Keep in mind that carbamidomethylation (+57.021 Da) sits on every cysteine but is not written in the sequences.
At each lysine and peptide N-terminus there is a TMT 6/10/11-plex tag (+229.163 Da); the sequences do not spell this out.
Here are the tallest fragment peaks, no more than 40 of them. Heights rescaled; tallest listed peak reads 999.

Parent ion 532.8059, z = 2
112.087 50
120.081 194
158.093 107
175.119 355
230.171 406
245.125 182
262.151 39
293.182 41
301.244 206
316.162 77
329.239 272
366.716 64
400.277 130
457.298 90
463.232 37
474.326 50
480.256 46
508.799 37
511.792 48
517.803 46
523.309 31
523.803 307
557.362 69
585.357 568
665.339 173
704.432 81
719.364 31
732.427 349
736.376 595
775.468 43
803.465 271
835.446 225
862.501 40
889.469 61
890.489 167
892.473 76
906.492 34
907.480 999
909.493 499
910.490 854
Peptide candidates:
  VAGQFASR (prob. 99%)
Calculated monoisotopic mass: 1063.5977 Da | Share of listed intensity explained: 61% | Cleavages seen: 7 of 7 | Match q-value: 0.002 | From protein: Rhodanese domain-containing protein (CHLRE_01g028950v5, A0A2K3E6L6) | Protein's organism: Chlamydomonas reinhardtii | Measured neutral mass: 1063.597 Da | Order not shown by the fragments: none
Labelled peaks: R-NH3 immonium at 112.087, F immonium at 120.081, y1-NH3 at 158.093, y1 at 175.119, cleaved tag at 230.171, y2-NH3 at 245.125, y2 at 262.151, a1 at 301.244, y3-NH3 at 316.162, b1 at 329.239, b2 at 400.277, b3 at 457.298, y4-NH3 at 463.232, y4 at 480.256, precursor-H2O++ at 523.803, a4 at 557.362, b4 at 585.357, y6 at 665.339, a5 at 704.432, b5 at 732.427, y7 at 736.376, a6 at 775.468, b6 at 803.465, a7 at 862.501, b7 at 890.489

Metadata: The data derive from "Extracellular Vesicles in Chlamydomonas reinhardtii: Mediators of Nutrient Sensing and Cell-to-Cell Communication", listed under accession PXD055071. Taxon: Chlamydomonas reinhardtii. Sample conditions: material: extracellular vesicles from culture medium. Peptides were generated by digestion with trypsin. Precursors were fragmented using HCD; instrument: Orbitrap Fusion.